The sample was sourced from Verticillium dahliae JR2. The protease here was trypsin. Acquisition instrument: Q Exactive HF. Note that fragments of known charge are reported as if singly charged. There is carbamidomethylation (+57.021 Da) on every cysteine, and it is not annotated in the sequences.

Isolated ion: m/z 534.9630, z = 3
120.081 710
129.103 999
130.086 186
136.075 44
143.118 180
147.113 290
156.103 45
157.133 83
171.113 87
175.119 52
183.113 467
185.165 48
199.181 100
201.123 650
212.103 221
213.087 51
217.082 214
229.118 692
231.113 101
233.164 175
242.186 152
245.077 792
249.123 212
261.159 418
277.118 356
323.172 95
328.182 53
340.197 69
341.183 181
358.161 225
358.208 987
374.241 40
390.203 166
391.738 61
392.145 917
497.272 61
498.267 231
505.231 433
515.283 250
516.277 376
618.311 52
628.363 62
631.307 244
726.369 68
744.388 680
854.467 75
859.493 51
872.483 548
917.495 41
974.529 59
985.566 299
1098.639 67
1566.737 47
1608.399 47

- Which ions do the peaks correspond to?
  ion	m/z
imm F	120.081
y1-H2O	129.103
y1-NH3	130.086
y1	147.113
a2	201.123
internal PN	212.103
internal DE-CO	217.082
b2	229.118
internal IK	242.186
internal DE	245.077
internal EF-CO	249.123
y2	261.159
internal EF	277.118
y3-H2O	340.197
y3-NH3	341.183
b3	358.161
y3	358.208
internal FLI	374.241
internal EFL	390.203
internal DEF	392.145
y5-H2O	498.267
b4	505.231
y5	516.277
b5	618.311
y6	631.307
y7	744.388
y8-H2O	854.467
b7	859.493
y8	872.483
y9	985.566
y10	1098.639

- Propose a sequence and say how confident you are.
  IDEFLIKLDGTPNK
Assignment confidence: firm
Lower-ranked matches: n/a

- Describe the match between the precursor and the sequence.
  The calculated m/z is 534.9628, so the error is +0.4 ppm.